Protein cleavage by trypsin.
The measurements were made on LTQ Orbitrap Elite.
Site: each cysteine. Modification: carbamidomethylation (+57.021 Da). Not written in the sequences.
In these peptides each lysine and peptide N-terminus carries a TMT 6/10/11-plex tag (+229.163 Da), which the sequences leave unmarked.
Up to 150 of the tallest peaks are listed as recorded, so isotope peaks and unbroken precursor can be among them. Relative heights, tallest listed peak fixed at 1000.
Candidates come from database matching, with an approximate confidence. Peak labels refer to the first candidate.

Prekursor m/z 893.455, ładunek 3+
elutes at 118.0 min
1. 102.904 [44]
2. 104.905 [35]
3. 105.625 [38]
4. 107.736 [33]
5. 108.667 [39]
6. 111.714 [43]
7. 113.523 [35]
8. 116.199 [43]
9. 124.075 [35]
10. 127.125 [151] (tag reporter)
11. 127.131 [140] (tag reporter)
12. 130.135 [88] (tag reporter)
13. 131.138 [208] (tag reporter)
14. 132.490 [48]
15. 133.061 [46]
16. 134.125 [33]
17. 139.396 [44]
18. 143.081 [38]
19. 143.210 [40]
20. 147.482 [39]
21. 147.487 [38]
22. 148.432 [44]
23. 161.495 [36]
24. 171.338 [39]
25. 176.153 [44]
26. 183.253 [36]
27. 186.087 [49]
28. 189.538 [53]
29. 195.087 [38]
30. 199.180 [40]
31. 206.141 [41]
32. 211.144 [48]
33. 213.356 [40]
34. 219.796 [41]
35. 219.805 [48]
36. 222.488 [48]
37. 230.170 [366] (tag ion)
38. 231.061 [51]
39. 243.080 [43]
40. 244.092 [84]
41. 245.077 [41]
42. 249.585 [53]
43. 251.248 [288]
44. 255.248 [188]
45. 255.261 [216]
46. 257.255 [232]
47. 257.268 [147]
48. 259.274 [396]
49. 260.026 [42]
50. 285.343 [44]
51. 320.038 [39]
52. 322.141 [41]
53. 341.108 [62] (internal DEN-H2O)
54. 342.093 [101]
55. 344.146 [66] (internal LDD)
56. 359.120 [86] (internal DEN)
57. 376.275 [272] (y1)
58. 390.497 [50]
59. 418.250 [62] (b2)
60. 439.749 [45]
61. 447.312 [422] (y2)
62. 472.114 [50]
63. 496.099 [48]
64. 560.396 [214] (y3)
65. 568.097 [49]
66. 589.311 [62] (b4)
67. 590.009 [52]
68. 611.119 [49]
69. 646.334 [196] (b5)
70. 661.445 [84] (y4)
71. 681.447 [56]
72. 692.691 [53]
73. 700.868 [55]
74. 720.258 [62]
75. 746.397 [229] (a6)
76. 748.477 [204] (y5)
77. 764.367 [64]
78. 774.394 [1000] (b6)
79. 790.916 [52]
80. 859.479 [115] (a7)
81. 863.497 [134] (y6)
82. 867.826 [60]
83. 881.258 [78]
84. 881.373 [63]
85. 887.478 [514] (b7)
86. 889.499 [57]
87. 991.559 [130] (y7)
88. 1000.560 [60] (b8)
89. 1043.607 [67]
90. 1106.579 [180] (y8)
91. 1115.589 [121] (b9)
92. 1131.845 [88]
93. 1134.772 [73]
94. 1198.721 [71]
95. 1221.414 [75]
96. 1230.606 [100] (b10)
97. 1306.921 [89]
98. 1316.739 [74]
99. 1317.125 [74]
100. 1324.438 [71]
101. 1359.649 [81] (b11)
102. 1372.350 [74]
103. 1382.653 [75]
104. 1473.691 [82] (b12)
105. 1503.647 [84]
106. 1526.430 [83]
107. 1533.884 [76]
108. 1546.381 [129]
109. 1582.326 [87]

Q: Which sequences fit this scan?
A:
1. TSNGGQLLDDENVDQDSTLAK (99%)

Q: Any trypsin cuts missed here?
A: There are none.

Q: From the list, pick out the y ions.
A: y1, y2, y3, y4, y5, y6, y7 and y8.